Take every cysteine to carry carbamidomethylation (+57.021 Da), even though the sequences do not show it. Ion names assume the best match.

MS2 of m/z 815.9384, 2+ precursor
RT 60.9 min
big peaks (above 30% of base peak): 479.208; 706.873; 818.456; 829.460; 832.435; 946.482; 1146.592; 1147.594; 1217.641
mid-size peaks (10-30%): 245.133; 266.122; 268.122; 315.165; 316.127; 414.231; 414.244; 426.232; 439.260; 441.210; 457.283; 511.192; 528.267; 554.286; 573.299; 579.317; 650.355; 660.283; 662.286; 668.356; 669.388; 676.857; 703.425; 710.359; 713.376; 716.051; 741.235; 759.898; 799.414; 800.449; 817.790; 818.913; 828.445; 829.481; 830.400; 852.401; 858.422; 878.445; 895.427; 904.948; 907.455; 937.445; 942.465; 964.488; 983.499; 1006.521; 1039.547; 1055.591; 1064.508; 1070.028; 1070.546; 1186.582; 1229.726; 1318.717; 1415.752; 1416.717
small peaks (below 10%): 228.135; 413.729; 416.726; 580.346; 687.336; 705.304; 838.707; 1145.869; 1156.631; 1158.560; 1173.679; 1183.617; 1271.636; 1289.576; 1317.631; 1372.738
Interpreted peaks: 832.435 -> y7, 416.726 -> y7(2+), 946.482 -> y8 +N, 1146.592 -> y10 +SL, 1217.641 -> y11 +A, 315.165 -> b3 +TVN, 414.231 -> b4 +V, 1271.636 -> b12, 706.873 -> y13-H2O(2+), 554.286 -> b6-H2O, 668.356 -> b7-NH3, 1147.594 -> y10 iso1
Peptide call: TVNVASLNETLEVNK [probable, 90%]
Modifications: none | Elemental formula: C69H119N19O26 | Mass error: +3.0 ppm | Intensity explained: 26% | Cleavages seen: 6 of 14 | Precursor neutral mass: 1629.862 Da | Order not fixed by the main ion series: T1-N3, S6-L7, E9-E12, V13-K15

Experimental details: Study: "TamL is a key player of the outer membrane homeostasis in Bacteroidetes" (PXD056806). The specimen is from Flavobacterium johnsoniae. Conditions of this sample: medium: CYE medium. For digestion, trypsin was used. Note that the instrument was timsTOF Pro.